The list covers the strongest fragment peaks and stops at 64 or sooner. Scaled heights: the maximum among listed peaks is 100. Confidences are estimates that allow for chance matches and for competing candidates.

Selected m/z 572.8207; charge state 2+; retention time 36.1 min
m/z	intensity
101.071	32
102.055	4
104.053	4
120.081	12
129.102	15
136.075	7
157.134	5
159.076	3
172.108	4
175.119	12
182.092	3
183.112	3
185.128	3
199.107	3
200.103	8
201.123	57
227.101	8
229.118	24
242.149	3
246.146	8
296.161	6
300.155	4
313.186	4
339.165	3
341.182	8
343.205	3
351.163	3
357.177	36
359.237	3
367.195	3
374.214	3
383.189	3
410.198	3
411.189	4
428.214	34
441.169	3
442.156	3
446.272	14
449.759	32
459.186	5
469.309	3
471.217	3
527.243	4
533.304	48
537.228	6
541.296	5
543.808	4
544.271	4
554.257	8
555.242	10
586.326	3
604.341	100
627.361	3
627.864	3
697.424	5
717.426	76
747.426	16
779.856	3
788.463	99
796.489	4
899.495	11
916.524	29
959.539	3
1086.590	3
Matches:
1. DLQALASSLAR | very strong
Mods: none
Elemental formula: C48H85N15O17
Monoisotopic mass: 1143.6248 Da
Matched intensity: 76%
Backbone bonds with an ion: 8 of 10
Protein: DNA mismatch repair protein MutS (mutS, B2UMX9)
Protein positions: 347-357
Annotated peaks:
  101.071 immonium Q
  157.134 int. AL-CO
  159.076 int. AS
  172.108 int. QA-CO
  175.119 y1
  185.128 int. AL
  200.103 int. QA
  201.123 a2
  229.118 b2
  242.149 int. LQ
  313.186 int. LQA
  339.165 b3-H2O
  357.177 b3
  359.237 y3
  411.189 b4-NH3
  428.214 b4
  446.272 y4
  449.759 y9-H2O(2+)
  533.304 y5
  541.296 b5
  586.326 y6-H2O
  604.341 y6
  717.426 y7
  788.463 y8
  916.524 y9

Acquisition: Source organism: Akkermansia muciniphila ATCC BAA-835. Conditions of this sample: strain: MucT (ATCC BAA-835); material: cells; medium: basal medium; treatment: vehicle control; time: 21 h. Enzymatic digestion was performed using trypsin. Note that the data were acquired on Orbitrap Exploris 480 with HCD fragmentation.